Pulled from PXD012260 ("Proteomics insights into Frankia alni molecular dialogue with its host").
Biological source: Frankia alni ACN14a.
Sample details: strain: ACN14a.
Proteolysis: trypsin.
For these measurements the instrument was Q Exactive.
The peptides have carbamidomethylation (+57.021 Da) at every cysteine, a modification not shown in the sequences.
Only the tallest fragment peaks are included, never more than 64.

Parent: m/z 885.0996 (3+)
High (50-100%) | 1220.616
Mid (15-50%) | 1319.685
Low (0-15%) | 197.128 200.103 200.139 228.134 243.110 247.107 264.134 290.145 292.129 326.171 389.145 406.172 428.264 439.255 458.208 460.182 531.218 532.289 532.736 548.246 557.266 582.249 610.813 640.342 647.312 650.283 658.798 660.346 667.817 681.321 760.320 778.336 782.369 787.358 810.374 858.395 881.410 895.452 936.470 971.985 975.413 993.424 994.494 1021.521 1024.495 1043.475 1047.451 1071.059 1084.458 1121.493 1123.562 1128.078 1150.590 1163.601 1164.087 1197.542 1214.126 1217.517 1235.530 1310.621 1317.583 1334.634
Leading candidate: QYNAATESQAGNVVPVEITVYEDR
Estimated confidence: 99%
Close rivals: none
Elemental formula: C114H177N31O42
Precursor error: +3.9 ppm
Species: Frankia alni
Order taken from the database: Q1-Y2, T6-E7, S8-Q9, A10-G11, Y21-E22, D23-R24
Fragment assignments:
197.128	internal-VP
200.103	internal-QA
243.110	internal-AGN
264.134	a2
290.145	y2
292.129	b2
326.171	internal-PVE
389.145	b3-NH3
406.172	b3
439.255	internal-PVEI
460.182	b4-NH3
531.218	b5-NH3
548.246	b5
582.249	y4
610.813	y10^2
660.346	y11^2
681.321	y5
760.320	b7-H2O
778.336	b7
782.369	y6
895.452	y7
975.413	b9-H2O
993.424	b9
994.494	y18-NH3^2
1024.495	y8
1121.493	b11
1123.562	y9
1217.517	b12-H2O
1220.616	y10
1235.530	b12
1317.583	b13-NH3
1319.685	y11